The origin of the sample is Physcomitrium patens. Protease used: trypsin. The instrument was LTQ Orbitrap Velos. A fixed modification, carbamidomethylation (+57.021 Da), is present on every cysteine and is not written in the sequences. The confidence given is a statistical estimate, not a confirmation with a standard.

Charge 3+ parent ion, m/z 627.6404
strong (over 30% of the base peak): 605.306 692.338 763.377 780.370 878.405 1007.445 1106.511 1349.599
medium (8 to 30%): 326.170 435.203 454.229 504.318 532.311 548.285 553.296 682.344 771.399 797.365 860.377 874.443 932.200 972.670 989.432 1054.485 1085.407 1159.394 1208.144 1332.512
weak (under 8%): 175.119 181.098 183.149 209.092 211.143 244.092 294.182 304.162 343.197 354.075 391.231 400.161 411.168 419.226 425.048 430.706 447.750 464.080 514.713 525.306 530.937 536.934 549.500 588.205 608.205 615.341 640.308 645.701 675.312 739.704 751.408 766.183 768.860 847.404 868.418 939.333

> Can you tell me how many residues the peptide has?
Peptide length = 17 residues.

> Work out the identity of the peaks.
y1 175.119
y2 304.162
y3 435.203
y4 548.285
y5 605.306
y6 692.338
y7 763.377
y8 878.405
y9 1007.445
y10 1106.511
y12 1349.599
y14++ 780.370
b2 209.092
b4 419.226
b5 532.311
y9-H2O 989.432
a2 181.098
a3 294.182
a4 391.231
a5 504.318
internal PI-CO 183.149
internal PI 211.143
internal DQ 244.092
internal PID 326.170
internal PIDQ 454.229
internal PIDQV 553.296
internal PIDQVE 682.344

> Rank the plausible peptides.
(pyro)-QPIPIDQVEDASGIMER [99%]

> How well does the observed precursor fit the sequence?
The expected m/z is 627.6401, making the error +0.4 ppm.

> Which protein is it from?
glutamate synthase (ferredoxin) (LOC112286024, A0A7I4EPB0), residues 958 to 974.

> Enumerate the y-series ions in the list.
y1, y2, y3, y4, y5, y6, y7, y8, y9, y10, y12 and y14.